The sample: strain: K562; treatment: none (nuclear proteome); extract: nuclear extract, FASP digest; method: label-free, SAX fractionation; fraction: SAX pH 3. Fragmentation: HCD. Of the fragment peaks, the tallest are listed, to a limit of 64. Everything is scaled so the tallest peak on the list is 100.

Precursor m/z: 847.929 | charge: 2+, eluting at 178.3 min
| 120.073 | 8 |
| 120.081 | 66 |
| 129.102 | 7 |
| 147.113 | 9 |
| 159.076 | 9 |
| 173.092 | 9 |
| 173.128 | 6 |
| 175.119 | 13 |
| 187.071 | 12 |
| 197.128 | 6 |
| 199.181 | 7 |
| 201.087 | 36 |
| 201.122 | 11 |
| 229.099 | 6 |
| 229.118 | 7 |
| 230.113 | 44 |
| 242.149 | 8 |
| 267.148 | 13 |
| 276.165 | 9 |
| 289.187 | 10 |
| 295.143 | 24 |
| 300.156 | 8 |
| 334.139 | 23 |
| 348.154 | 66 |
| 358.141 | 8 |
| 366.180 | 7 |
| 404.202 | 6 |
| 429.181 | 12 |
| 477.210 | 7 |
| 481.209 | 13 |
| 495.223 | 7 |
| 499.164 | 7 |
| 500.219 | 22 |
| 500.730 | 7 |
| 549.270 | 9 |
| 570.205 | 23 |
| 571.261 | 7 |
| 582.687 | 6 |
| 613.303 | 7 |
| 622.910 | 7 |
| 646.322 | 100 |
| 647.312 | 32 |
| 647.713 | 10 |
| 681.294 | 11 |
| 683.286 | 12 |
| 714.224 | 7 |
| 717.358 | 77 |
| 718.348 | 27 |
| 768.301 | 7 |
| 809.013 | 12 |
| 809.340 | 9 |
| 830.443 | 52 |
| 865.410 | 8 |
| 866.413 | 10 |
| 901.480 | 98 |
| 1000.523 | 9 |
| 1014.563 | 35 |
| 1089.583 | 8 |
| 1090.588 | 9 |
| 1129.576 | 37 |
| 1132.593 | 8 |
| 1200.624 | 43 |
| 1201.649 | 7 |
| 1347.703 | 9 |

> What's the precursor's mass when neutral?
By the relation M = (m/z − 1.00728) × 2, M is 1693.843 Da.

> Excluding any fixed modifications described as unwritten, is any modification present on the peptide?
Nope.

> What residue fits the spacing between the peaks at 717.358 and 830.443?
The difference is 113.085, which corresponds to leucine or isoleucine (L/I), residue mass 113.084.

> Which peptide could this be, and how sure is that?
#1 AEFFADIALAPMEAAK: almost certain, 99%

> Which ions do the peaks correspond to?
immonium F at 120.08; y(1)-H2O at 129.10; y(1) at 147.11; internal-AD-CO at 159.08; a(2) at 173.09; internal-AD at 187.07; b(2) at 201.09; y(2)-NH3 at 201.12; internal-PM at 229.10; internal-DI at 229.12; internal-FF-CO at 267.15; y(3) at 289.19; internal-FF at 295.14; internal-ADI at 300.16; internal-FAD at 334.14; b(3) at 348.15; internal-PME at 358.14; internal-FFA at 366.18; internal-APME at 429.18; b(4)-H2O at 477.21; internal-FFAD at 481.21; b(4) at 495.22; internal-PMEAA at 500.22; y(5) at 549.27; y(6) at 646.32; b(6) at 681.29; y(7) at 717.36; y(8) at 830.44; b(8) at 865.41; y(9) at 901.48; y(10) at 1014.56; y(11) at 1129.58; y(12) at 1200.62; y(13) at 1347.70

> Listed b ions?
b2, b3, b4, b6 and b8.

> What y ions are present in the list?
y1, y3, y5, y6, y7, y8, y9, y10, y11, y12 and y13.

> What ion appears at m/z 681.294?
At m/z 681.294 the ion is b(6), which denotes the first 6 residues (AEFFAD), charge 1+.